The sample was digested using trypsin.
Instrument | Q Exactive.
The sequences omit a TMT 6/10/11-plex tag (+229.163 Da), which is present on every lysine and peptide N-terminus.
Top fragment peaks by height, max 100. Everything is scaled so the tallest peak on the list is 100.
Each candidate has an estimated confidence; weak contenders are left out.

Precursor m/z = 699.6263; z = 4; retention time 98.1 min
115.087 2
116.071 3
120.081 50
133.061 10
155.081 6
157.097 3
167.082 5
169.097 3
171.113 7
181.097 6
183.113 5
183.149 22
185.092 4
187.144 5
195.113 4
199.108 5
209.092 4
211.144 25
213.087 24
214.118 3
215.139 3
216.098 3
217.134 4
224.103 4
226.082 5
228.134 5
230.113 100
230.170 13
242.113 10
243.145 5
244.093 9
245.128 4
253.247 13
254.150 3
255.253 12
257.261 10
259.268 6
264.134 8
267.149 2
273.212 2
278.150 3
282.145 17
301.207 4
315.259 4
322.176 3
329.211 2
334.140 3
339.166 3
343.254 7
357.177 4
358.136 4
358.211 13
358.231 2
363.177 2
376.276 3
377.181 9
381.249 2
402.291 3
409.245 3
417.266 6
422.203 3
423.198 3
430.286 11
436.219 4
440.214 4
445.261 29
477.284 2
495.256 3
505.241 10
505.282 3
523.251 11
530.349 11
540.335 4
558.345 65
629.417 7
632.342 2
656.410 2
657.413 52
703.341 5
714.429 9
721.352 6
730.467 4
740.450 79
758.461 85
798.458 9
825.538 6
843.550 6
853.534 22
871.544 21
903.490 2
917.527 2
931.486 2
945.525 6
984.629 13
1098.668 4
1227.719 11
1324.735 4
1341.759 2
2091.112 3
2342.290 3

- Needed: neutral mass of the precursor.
  Multiplying (m/z − 1.00728) by 4 gives a neutral mass of 2794.476 Da.

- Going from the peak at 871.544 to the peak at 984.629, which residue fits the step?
  They sit 113.085 apart, and that matches leucine or isoleucine (L/I) (residue mass 113.084).

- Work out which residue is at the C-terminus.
  Asparagine (N)

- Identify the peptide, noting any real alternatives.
  AGSLVTILNENPPSPGSPTPIFFPN (confidence 0.99)

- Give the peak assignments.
  120.081: Imm-F | 133.061: y1 | 155.081: int PG | 157.097: int PS-CO | 167.082: int PS-H2O | 171.113: int PT-CO | 181.097: int PT-H2O | 183.149: int PI-CO | 185.092: int PS | 187.144: int TI-CO | 195.113: int PP | 199.108: int PT | 211.144: int PI | 213.087: y2-NH3 | 215.139: int TI | 216.098: int NE-CO | 217.134: int FP-CO | 224.103: int SPG-H2O | 226.082: int NE-H2O | 228.134: int LN | 230.113: y2 | 230.170: cleaved tag | 242.113: int SPG | 244.093: int NE | 245.128: int FP | 264.134: int PPS-H2O | 273.212: a1 | 282.145: int PPS | 301.207: b1 | 339.166: int PSPG | 357.177: int LNE | 358.136: int NEN | 358.211: int PIF | 358.231: b2 | 377.181: y3 | 409.245: int PTPI | 417.266: a3 | 436.219: int PPSPG | 440.214: int PGSPT | 445.261: b3 | 505.282: int PIFF | 523.251: int PPSPGS | 530.349: a4 | 540.335: b4-H2O | 558.345: b4 | 629.417: a5 | 657.413: b5 | 730.467: a6 | 740.450: b6-H2O | 758.461: b6 | 843.550: a7 | 853.534: b7-H2O | 871.544: b7 | 984.629: b8 | 1098.668: b9 | 1227.719: b10 | 1324.735: b11-NH3 | 1341.759: b11

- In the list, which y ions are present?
  y1, y2 and y3.

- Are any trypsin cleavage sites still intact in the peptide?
  No missed cleavages.